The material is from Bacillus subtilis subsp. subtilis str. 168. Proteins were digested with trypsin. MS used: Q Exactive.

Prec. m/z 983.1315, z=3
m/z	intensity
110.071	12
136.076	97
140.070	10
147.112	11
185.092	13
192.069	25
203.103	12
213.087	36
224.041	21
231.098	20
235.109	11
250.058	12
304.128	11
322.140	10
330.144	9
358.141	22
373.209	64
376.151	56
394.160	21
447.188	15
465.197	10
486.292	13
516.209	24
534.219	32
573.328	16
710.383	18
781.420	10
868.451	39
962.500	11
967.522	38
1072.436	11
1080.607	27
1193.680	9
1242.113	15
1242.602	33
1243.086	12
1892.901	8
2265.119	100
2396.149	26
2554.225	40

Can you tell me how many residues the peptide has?
Peptide length = 26 residues.

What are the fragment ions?
147.11 [y(1) +K] | 373.21 [y(3) +PE] | 486.29 [y(4) +L] | 573.33 [y(5) +S] | 710.38 [y(6) +H] | 781.42 [y(7) +A] | 868.45 [y(8) +S] | 967.52 [y(9) +V] | 1080.61 [y(10) +I] | 1193.68 [y(11) +L] | 962.50 [y(17)^2] | 2265.12 [y(20) +PED] | 2396.15 [y(21) +M] | 2554.23 [y(23) +AS] | 231.10 [b(2) +ET] | 394.16 [b(3) +Y] | 465.20 [b(4) +A] | 213.09 [b(2)-H2O] | 376.15 [b(3)-H2O] | 447.19 [b(4)-H2O] | 534.22 [b(5)-H2O] | 203.10 [a(2)] | 235.11 [int. YA] | 304.13 [int. YAS-H2O] | 322.14 [int. YAS] | 358.14 [int. MPE] | 110.07 [imm(H)] | 136.08 [imm(Y)]

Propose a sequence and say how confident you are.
{"ETYASMPEDERENAMLIVSAHSLPEK": 0.99}

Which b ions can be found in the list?
b2, b3 and b4.

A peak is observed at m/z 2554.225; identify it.
The identity of the m/z 2554.225 peak is y(23): the last 23 residues (ASMPEDERENAMLIVSAHSLPEK), charge 1+.